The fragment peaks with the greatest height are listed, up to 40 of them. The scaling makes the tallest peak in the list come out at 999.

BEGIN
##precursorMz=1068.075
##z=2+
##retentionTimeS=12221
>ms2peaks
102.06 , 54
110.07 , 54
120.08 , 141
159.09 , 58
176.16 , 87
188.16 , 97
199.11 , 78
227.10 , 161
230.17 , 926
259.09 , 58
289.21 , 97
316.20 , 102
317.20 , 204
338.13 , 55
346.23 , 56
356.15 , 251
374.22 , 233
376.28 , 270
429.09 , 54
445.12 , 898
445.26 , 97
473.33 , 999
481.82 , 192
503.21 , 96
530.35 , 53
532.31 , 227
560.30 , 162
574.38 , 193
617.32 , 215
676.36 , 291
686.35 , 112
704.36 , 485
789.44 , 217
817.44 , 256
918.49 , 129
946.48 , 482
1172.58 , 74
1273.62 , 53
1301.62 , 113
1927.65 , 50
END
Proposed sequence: [+229.1629]-SGWGSIEPEEFLTPK[+229.1629]
Conf.: 99%
PTMs: a TMT 6/10/11-plex tag on the N-terminus and a TMT 6/10/11-plex tag on K15; Calculated monoisotopic mass: 2134.1352 Da; Share of listed intensity explained: 80%; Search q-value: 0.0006; Species: Homo sapiens; Specificity: one end was not made by the enzyme
Labelled peaks:
mz,ion
376.28,y1+
473.33,y2+
574.38,y3+
317.20,b1+
374.22,b2+
560.30,b3+
617.32,b4+
704.36,b5+
817.44,b6+
946.48,b7+
1172.58,b9+
1301.62,b10+
686.35,b5-H2O+
289.21,a1+
346.23,a2+
532.31,a3+
676.36,a5+
789.44,a6+
918.49,a7+
1273.62,a10+
199.11,internal-TP
227.10,internal-EP
259.09,internal-EE
338.13,internal-EPE-H2O
356.15,internal-EPE
503.21,internal-PEEF
102.06,imm E
120.08,imm F
159.09,imm W
230.17,cleaved tag

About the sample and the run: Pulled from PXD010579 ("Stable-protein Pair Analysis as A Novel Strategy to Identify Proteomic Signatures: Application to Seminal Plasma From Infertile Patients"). Sample organism: Homo sapiens. Recorded for this sample: material: seminal plasma. The proteins underwent trypsin digestion. For these measurements the instrument was LTQ Orbitrap Velos and fragmentation was done by HCD.